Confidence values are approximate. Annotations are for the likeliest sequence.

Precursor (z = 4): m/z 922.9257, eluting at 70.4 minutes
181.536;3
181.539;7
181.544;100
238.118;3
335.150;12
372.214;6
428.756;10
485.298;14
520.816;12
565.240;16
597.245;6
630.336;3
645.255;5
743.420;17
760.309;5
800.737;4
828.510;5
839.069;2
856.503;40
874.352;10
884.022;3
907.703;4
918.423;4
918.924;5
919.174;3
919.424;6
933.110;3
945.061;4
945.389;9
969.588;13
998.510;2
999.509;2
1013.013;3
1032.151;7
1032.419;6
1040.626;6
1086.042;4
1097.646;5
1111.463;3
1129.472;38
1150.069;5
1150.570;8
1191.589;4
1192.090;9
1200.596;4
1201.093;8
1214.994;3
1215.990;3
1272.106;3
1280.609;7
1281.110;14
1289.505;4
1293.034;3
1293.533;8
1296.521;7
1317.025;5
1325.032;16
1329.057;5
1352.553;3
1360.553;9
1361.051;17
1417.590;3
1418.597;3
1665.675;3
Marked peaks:
m/z 335.150: y2
m/z 597.245: y4
m/z 760.309: y5
m/z 874.352: y6
m/z 945.389: y7
m/z 1032.419: y8
m/z 1129.472: y9
m/z 565.240: y9^2+
m/z 1289.505: y10
m/z 645.255: y10^2+
m/z 1665.675: y13
m/z 1214.994: y20^2+
m/z 1296.521: y21^2+
m/z 1325.032: y22^2+
m/z 1360.553: y23^2+
m/z 945.061: y24^3+
m/z 630.336: b6
m/z 743.420: b7
m/z 372.214: b7^2+
m/z 856.503: b8
m/z 428.756: b8^2+
m/z 969.588: b9
m/z 485.298: b9^2+
m/z 1040.626: b10
m/z 520.816: b10^2+
m/z 1097.646: b11
m/z 1086.042: b20^2+
m/z 1150.069: b21^2+
m/z 1200.596: b22^2+
m/z 800.737: b22^3+
m/z 1280.609: b23^2+
m/z 1111.463: y9-H2O
m/z 1293.034: y22-CH4SO^2+
m/z 1191.589: b22-H2O^2+
m/z 1192.090: b22-NH3^2+
m/z 1272.106: b23-NH3^2+
m/z 828.510: a8
m/z 918.423: precursor-H2O^4+
m/z 1150.570: b21^2+ M+1
m/z 1201.093: b22^2+ M+1
m/z 1281.110: b23^2+ M+1
m/z 1293.533: y22-CH4SO^2+ M+1
m/z 1361.051: y23^2+ M+1
Top candidate: RPYGVGLLIAGYD[Dehydrated]DM[Oxidation]GPHIFQTC[Carbamidomethyl]PSANYFDC[Carbamidomethyl]R, 0.40; or RPYGVGLLIAGYDD[Dehydrated]M[Oxidation]GPHIFQTC[Carbamidomethyl]PSANYFDC[Carbamidomethyl]R, 0.40
Source protein: Proteasome subunit alpha type-1 (PSMA1, P25786)
Organism: Homo sapiens
Observed mass: 3687.674 Da

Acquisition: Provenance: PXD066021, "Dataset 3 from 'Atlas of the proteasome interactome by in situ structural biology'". organism=Homo sapiens. Sample conditions: strain: HCT116; material: cells; genotype: RPN11 biotin-TEV tagged knock-in; treatment: in situ SDA UV crosslinking. Proteolytic enzyme: trypsin. Acquisition instrument: Orbitrap Eclipse.